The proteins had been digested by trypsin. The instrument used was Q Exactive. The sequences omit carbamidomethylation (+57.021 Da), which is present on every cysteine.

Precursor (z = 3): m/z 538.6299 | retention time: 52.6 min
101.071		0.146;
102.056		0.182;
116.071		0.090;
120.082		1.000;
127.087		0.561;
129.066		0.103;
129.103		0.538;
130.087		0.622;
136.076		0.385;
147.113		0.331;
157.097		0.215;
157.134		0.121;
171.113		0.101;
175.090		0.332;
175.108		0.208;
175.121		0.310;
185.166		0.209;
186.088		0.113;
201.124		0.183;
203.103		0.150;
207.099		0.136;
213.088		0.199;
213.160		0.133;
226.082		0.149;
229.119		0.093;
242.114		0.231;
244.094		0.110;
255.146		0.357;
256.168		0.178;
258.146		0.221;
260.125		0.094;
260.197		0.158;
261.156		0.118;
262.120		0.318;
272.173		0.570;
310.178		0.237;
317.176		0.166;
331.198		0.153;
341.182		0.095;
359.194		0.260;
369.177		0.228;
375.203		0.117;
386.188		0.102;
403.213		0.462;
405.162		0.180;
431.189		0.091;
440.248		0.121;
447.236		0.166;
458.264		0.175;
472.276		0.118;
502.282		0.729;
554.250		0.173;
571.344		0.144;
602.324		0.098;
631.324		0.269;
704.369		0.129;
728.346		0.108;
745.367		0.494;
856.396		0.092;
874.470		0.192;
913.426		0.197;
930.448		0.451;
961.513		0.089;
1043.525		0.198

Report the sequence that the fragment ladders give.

Given a precursor m/z of 538.6299 and a charge of 3+, the neutral mass equals 1612.868 Da.

y series, read from the C-terminus, starting from water plus a proton (19.018):
y1 175.121: +156.103 = R
y2 272.173: +97.052 = P
y3 403.213: +131.040 = M
y4 502.282: +99.069 = V
y5 631.324: +129.042 = E
y6 745.367: +114.043 = N
y8 930.448: +185.081 = maybe A + N, or G + Q; order not shown
y9 1043.525: +113.077 = L/I
Step from the last y ion to MH+: 570.35 = a gap (residues unknown)

b series | from N-terminus | start H+ (1.007):
b2 203.103: +202.096 = maybe A + M, or T + T; order not shown
b3 260.125: +57.022 = G
b4 359.194: +99.069 = V
b5 458.264: +99.070 = V
b6 571.344: +113.080 = L/I

Result: [202.096 Da]GVVLL[185.081 Da]NEVMPR, incomplete where a mass is shown. Any L could be I.

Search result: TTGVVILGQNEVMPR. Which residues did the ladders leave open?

202.096: TT, 202.095 by calculation
185.081: GQ, 185.080 by calculation
The whole peptide comes to 1612.861 Da, against 1612.868 measured.

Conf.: secure
Assigned peaks: y1 175.121; y2 272.173; y3 403.213; y4 502.282; y5 631.324; y6 745.367; y8 930.448; y9 1043.525; b2 203.103; b3 260.125; b4 359.194; b5 458.264; b6 571.344; y2-NH3 255.146; y3-NH3 386.188; y6-NH3 728.346; y7-NH3 856.396; y8-NH3 913.426; b3-H2O 242.114; b4-H2O 341.182; b5-H2O 440.248; a2 175.108; a4 331.198; int(GVV) 256.168; int(TGV) 258.146; Imm-Q 101.071; Imm-E 102.056